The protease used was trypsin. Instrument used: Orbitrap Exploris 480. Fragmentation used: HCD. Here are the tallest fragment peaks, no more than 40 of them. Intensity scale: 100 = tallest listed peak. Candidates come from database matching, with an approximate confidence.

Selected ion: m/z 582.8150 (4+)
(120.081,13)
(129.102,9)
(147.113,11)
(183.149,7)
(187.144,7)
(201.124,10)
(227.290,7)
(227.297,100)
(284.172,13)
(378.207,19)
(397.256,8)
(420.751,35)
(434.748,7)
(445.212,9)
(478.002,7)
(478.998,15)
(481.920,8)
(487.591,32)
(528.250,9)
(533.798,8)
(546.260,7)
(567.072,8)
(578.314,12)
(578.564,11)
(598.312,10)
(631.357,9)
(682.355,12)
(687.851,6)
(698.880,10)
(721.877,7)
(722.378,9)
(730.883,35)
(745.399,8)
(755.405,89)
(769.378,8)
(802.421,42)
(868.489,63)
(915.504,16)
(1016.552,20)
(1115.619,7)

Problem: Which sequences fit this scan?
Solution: LQRIEDLPTM(ox)VTLGNSFLHK, probability 0.99

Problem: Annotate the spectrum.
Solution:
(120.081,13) F immonium
(129.102,9) y1-H2O
(147.113,11) y1
(183.149,7) ?
(187.144,7) ?
(201.124,10) int VT
(227.290,7) ?
(227.297,100) ?
(284.172,13) y2
(378.207,19) b6^2
(397.256,8) y3
(420.751,35) ?
(434.748,7) b7^2
(445.212,9) int PTM(ox)V
(478.002,7) ?
(478.998,15) ?
(481.920,8) ?
(487.591,32) y13^3
(528.250,9) ?
(533.798,8) b9^2
(546.260,7) int PTM(ox)VT
(567.072,8) ?
(578.314,12) p-H2O^4
(578.564,11) p-NH3^4
(598.312,10) b10-H2O^2
(631.357,9) y5
(682.355,12) y12^2
(687.851,6) ?
(698.880,10) y13-CH4SO^2
(721.877,7) y13-H2O^2
(722.378,9) y13-H2O^2 M+1
(730.883,35) y13^2
(745.399,8) y6
(755.405,89) b6
(769.378,8) ?
(802.421,42) y7
(868.489,63) b7
(915.504,16) y8
(1016.552,20) y9
(1115.619,7) y10

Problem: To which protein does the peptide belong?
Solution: von Willebrand factor (VWF, P04275), residues 1851 to 1870.

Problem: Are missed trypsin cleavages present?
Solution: Count: 1. Location: after R3.